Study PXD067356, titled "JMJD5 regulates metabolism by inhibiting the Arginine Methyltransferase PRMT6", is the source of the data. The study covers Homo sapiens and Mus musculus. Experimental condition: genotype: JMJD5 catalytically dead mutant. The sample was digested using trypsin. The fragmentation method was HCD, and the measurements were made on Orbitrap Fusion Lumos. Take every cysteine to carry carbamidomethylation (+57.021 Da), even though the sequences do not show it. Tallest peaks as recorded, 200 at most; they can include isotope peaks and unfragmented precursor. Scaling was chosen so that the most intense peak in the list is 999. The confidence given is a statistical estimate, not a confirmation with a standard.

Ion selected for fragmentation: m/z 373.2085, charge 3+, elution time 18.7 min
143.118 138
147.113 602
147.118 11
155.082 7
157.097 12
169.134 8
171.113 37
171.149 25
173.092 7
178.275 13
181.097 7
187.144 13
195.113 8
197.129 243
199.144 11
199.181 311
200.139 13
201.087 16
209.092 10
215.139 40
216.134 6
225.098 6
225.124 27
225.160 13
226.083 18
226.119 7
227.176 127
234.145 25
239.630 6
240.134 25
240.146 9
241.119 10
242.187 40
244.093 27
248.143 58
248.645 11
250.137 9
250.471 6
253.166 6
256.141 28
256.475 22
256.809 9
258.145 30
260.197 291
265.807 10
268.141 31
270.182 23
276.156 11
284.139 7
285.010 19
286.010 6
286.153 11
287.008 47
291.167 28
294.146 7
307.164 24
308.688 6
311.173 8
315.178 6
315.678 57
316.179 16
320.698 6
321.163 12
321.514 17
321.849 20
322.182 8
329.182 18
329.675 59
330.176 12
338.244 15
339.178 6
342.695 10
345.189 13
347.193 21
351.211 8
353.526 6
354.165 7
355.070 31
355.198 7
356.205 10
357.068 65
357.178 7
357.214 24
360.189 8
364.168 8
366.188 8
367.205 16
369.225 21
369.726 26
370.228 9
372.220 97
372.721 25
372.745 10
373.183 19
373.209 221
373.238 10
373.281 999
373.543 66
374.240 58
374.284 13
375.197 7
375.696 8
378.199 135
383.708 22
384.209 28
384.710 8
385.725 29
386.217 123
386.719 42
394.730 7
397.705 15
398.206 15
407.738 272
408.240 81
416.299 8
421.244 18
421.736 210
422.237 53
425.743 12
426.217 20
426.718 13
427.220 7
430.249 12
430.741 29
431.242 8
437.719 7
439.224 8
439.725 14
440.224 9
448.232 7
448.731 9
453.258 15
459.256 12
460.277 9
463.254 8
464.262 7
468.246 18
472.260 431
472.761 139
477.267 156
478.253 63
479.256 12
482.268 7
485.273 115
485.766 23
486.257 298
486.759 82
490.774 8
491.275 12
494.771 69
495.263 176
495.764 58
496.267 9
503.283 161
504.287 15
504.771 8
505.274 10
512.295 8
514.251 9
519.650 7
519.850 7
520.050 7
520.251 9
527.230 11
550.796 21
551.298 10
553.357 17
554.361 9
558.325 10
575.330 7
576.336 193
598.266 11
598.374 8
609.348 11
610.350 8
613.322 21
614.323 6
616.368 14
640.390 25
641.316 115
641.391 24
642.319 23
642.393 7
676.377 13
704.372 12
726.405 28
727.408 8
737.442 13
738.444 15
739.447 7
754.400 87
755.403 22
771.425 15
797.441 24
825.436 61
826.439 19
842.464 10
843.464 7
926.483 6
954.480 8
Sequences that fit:
1. [-17.0265]-QRARYLAEK (99%)
Modifications: cyclisation to pyroglutamate on the N-terminus | Theoretical neutral mass: 1116.6040 Da | Matched intensity: 30% | Backbone bonds with an ion: 7 of 8 | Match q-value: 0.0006 | Protein's organism: Homo sapiens | Neutral mass: 1116.604 Da | Order taken from the database: Q1-R2
Peak identities: 147.11 y_1, 239.63 b_4-NH3^2+, 240.15 a_2, 248.14 b_4^2+, 248.65 b_4^2+ 13C, 258.15 y_2-H2O, 268.14 b_2, 276.16 y_2, 329.18 y_3-H2O, 329.68 b_5^2+, 330.18 b_5^2+ 13C, 339.18 b_3, 347.19 y_3, 367.21 precursor-H2O^3+, 373.21 precursor^3+, 373.54 precursor^3+ 13C, 386.22 b_6^2+, 386.72 b_6^2+ 13C, 421.74 b_7^2+, 422.24 b_7^2+ 13C, 425.74 y_7^2+, 460.28 y_4, 477.27 b_4-H2O, 478.25 b_4-NH3, 479.26 b_4-NH3 13C, 486.26 b_8^2+, 486.76 b_8^2+ 13C, 641.32 b_5-NH3, 642.32 b_5-NH3 13C, 754.40 b_6-NH3, 755.40 b_6-NH3 13C, 771.43 b_6, 825.44 b_7-NH3, 826.44 b_7-NH3 13C, 842.46 b_7, 843.46 b_7 13C, 954.48 b_8-NH3
Further peaks fit a co-eluting peptide: EGRRASHTLLPSHRLK, 5+, precursor 372.42. Ions: 260.20 y_2, 416.30 y_3, 553.36 y_4, 640.39 y_5, 737.44 y_6